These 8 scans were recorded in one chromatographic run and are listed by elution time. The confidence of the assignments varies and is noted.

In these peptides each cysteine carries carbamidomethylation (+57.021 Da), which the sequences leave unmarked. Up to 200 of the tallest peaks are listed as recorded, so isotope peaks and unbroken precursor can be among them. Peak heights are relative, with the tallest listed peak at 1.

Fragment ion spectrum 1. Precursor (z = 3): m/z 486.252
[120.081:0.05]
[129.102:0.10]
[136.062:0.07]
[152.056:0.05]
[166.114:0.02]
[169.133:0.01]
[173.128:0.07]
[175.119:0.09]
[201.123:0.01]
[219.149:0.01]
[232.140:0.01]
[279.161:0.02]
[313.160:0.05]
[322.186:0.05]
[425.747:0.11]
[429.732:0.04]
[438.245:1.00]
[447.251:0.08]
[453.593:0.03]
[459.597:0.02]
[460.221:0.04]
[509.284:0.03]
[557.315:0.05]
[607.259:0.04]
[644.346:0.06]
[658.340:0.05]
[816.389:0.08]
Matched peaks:
175.119 → y(1) +R
166.114 → y(2)++ +R
557.315 → y(4) +PE
279.161 → y(4)++
425.747 → y(7)++ +PPV
607.259 → b(5)
313.160 → b(3)-H3PO4
509.284 → b(5)-H3PO4
453.593 → p-H3PO4+++
Sequence: RSS[Phospho]PVPPVPERR (likely); else RS[Phospho]SPVPPVPERR (long shot)
Protein: Protein FAM83H (FAM83H, Q6ZRV2)
Organism: Homo sapiens
Measured neutral mass: 1455.734 Da

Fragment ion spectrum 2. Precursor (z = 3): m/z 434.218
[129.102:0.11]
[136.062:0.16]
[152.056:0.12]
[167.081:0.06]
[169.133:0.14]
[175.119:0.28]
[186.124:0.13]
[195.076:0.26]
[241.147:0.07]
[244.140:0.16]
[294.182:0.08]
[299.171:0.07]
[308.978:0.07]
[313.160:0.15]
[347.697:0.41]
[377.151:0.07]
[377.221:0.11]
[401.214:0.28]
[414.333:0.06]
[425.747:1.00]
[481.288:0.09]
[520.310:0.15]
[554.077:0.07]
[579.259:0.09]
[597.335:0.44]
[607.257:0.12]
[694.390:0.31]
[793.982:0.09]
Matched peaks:
175.119 → y(1) +R
401.214 → y(3) +PE
597.335 → y(5) +PV
299.171 → y(5)++
694.390 → y(6) +P
347.697 → y(6)++
244.140 → b(2) +RS
607.257 → b(5) +S[Phospho]PV
313.160 → b(3)-H3PO4
294.182 → internal PVP
Sequence: RSS[Phospho]PVPPVPER (very likely)
Modifications: phosphorylation on S3
Protein: Protein FAM83H (FAM83H, Q6ZRV2)
Organism: Homo sapiens
Measured neutral mass: 1299.632 Da

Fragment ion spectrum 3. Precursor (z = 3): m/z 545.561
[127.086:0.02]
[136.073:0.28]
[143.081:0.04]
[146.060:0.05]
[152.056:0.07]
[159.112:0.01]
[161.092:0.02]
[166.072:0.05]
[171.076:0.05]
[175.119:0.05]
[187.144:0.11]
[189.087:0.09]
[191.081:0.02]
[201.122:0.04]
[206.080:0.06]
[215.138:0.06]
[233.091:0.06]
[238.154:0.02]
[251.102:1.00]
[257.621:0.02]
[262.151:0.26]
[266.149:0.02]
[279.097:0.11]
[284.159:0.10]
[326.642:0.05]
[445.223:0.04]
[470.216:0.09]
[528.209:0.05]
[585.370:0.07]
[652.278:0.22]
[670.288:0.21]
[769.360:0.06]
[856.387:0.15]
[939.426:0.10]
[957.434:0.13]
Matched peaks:
175.119 → y(1) +R
262.151 → y(2) +S
257.621 → y(4)++ +HD
528.209 → y(9)++
279.097 → b(2) +DY
670.288 → y(6)-H3PO4
769.360 → y(7)-H3PO4
856.387 → y(8)-H3PO4
957.434 → y(9)-H3PO4
251.102 → a(2)
161.092 → internal ST-CO
171.076 → internal ST-H2O
187.144 → internal TL-CO
189.087 → internal ST
215.138 → internal TL
136.073 → imm. Y
Sequence: DYSTLTSVSS[Phospho]HDSR (toss-up); else DYSTLTSVS[Phospho]SHDSR (toss-up)
Protein: Integrin beta-4 (ITGB4, P16144)
Organism: Homo sapiens
Measured neutral mass: 1633.661 Da

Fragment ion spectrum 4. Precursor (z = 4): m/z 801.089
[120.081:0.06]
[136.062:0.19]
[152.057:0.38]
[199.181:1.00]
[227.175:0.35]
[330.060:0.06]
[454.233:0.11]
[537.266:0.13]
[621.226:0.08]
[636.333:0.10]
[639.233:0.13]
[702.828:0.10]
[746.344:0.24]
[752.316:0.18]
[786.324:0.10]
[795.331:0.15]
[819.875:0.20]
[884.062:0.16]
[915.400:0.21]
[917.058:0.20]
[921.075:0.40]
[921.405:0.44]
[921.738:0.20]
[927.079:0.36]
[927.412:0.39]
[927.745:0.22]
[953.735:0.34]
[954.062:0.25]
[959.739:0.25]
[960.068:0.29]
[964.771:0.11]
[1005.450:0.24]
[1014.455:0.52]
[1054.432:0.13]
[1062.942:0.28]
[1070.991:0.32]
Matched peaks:
537.266 → y(5)
636.333 → y(6) +V
454.233 → y(8)++ +RD
621.226 → y(10)++ +S[Phospho]S[Phospho]
227.175 → b(2) +LL
795.331 → y(15)-H3PO4++
199.181 → a(2)
120.081 → imm. F
Sequence: LLEGEDAHLSSSQFSSGSQS[Phospho]S[Phospho]RDVTSSSR (long shot); else LLEGEDAHLSSSQFSS[Phospho]GSQSS[Phospho]RDVTSSSR (long shot); else LLEGEDAHLSSSQFS[Phospho]SGSQSS[Phospho]RDVTSSSR (long shot); else LLEGEDAHLSSSQFS[Phospho]S[Phospho]GSQSSRDVTSSSR (long shot)
Measured neutral mass: 3200.327 Da

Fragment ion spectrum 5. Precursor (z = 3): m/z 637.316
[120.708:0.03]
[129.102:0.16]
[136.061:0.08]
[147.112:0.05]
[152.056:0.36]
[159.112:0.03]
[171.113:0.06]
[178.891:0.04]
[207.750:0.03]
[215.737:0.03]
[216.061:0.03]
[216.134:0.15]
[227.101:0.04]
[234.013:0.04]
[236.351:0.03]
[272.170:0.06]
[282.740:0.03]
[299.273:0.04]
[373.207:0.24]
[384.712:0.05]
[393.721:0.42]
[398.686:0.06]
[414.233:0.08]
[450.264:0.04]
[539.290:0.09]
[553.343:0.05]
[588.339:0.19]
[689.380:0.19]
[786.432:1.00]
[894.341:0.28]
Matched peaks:
147.112 → y(1) +K
373.207 → y(3) +PE
588.339 → y(5) +SK
689.380 → y(6) +T
786.432 → y(7) +P
393.721 → y(7)++
450.264 → y(8)++ +L
129.102 → y(1)-H2O
384.712 → y(7)-H2O++
894.341 → b(8)-H2O
216.134 → internal SK
227.101 → internal PE
414.233 → internal PTSK
Sequence: T[Phospho]PLSQSMSVLPTSKPEK (toss-up); else TPLSQSMS[Phospho]VLPTSKPEK (long shot); else TPLSQS[Phospho]MSVLPTSKPEK (long shot); else TPLS[Phospho]QSMSVLPTSKPEK (long shot)
Protein: Rab11 family-interacting protein 1 (RAB11FIP1, Q6WKZ4)
Organism: Homo sapiens
Measured neutral mass: 1908.926 Da

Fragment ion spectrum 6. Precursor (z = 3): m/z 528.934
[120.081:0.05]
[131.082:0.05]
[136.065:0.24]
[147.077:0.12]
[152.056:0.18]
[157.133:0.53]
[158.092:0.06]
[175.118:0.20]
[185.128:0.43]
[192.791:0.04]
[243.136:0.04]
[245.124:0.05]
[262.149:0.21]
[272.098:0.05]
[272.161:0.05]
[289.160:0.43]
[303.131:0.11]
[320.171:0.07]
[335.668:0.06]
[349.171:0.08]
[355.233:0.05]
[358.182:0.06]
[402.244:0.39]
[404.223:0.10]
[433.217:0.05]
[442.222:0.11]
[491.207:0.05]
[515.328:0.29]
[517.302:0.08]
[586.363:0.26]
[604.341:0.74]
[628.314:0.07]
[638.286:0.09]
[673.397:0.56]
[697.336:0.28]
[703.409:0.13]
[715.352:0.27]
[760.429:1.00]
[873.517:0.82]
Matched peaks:
175.118 → y(1) +R
289.160 → y(3) +GG
402.244 → y(4) +I
515.328 → y(5) +L
586.363 → y(6) +A
673.397 → y(7) +S
320.171 → b(2) +YR
158.092 → y(1)-NH3
628.314 → b(6)-H3PO4
715.352 → b(7)-H3PO4
358.182 → b(7)-H3PO4++
491.207 → b(9)-H2O++
272.161 → internal SAL
355.233 → internal ALIG
Sequence: YRPAS[Phospho]ASVSALIGGR (likely); else YRPASAS[Phospho]VSALIGGR (long shot)
Protein: Isoform Crk-I of Adapter molecule crk (CRK, P46108-2)
Organism: Homo sapiens
Measured neutral mass: 1583.780 Da

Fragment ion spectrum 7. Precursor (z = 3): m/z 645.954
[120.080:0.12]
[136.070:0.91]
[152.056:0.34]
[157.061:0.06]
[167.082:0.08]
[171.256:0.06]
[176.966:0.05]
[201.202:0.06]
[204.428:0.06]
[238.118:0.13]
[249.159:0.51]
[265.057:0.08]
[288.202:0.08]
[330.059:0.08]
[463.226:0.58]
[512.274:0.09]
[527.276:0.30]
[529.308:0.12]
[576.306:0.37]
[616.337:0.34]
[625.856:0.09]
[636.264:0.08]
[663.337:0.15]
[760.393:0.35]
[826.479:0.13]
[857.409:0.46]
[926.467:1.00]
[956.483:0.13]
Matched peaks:
463.226 → y(5)
576.306 → y(6) +I
663.337 → y(7) +S
760.393 → y(8) +P
926.467 → y(10)-H3PO4
249.159 → a(2)
265.057 → internal PS[Phospho]
120.080 → imm. F
Sequence: IYSFTDNAPS[Phospho]PSIGGSSR (very likely)
Modifications: phosphorylation on S10
Protein: Zinc finger protein 609 (ZNF609, O15014)
Organism: Homo sapiens
Measured neutral mass: 1934.840 Da

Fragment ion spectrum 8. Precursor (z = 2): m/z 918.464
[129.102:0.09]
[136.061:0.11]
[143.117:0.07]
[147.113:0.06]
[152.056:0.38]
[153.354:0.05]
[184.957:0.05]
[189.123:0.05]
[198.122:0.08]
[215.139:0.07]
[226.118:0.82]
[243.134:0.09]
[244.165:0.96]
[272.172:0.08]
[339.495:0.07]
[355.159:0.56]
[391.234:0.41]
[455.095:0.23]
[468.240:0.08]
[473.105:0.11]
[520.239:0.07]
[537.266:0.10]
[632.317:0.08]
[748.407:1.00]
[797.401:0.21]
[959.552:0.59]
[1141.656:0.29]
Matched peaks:
147.113 → y(1) +K
244.165 → y(2) +P
391.234 → y(3) +F
959.552 → y(9)
797.401 → y(14)++
243.134 → b(2) +LE
468.240 → b(4) +PQ
129.102 → y(1)-H2O
1141.656 → y(11)-H3PO4
748.407 → y(14)-H3PO4++
215.139 → a(2)
198.122 → internal PQ-CO
226.118 → internal PQ
355.159 → internal EPQ
Sequence: LEPQELS[Phospho]PLSATVFPK (very likely)
Modifications: phosphorylation on S7
Measured neutral mass: 1834.913 Da

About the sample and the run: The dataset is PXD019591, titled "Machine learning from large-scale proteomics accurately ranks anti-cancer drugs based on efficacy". Species sampled: Homo sapiens. Sample details: material: cancer cell line. Cleaved with trypsin. The instrument in this experiment was Q Exactive Plus.